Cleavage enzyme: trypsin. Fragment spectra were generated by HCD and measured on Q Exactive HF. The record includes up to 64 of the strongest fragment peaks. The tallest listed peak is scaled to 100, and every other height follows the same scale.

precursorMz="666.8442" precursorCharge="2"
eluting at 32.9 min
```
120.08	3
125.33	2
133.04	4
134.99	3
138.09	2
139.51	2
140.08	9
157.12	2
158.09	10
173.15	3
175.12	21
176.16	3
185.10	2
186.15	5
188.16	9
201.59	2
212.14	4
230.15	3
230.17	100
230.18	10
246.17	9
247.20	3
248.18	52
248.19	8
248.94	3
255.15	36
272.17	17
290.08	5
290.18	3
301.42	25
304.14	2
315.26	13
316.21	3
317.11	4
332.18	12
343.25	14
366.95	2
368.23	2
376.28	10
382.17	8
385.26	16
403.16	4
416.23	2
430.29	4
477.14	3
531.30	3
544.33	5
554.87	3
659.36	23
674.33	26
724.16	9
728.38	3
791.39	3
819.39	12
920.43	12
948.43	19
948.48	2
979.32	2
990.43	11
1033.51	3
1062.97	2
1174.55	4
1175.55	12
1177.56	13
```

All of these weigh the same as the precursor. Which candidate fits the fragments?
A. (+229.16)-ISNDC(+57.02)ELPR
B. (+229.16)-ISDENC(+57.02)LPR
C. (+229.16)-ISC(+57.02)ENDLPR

Which one? A, (+229.16)-ISNDC(+57.02)ELPR. How many b and y ions match? 11 for A, 7 for B and 7 for C.

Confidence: confident, 99%
Assignments: 133.04 = immonium C(cam); 158.09 = y(1)-NH3; 175.12 = y(1); 230.17 = intact tag; 255.15 = y(2)-NH3; 272.17 = y(2); 315.26 = a(1); 317.11 = internal-SND; 343.25 = b(1); 368.23 = y(3)-NH3; 385.26 = y(3); 403.16 = internal-C(+57.02)EL; 430.29 = b(2); 477.14 = internal-SNDC(+57.02); 544.33 = b(3); 659.36 = b(4); 674.33 = y(5); 791.39 = a(5); 819.39 = b(5); 920.43 = a(6); 948.43 = b(6); 990.43 = y(8)